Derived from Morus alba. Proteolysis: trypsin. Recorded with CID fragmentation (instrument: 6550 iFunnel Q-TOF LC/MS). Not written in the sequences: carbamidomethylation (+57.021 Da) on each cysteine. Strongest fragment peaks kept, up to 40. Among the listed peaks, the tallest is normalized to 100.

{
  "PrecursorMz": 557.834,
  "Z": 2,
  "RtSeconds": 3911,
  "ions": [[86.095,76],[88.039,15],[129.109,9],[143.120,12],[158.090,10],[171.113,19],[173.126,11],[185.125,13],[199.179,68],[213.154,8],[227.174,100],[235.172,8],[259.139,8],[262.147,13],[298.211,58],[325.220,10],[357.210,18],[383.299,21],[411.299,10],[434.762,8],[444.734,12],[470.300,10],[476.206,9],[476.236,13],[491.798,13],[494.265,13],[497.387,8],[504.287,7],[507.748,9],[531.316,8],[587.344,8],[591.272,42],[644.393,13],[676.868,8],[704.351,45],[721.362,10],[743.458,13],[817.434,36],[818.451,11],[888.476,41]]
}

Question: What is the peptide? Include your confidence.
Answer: LLALIDDVSR (90%)

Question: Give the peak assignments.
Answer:
262.147	y2
476.236	y4
591.272	y5
704.351	y6
817.434	y7
888.476	y8
444.734	y8++
227.174	b2
298.211	b3
411.299	b4
158.090	y1-NH3
199.179	a2
383.299	a4
86.095	Imm-L/I
88.039	Imm-D

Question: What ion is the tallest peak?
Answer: The annotation at m/z 227.174 is b2, which stands for the first 2 residues (LL), charge 1+.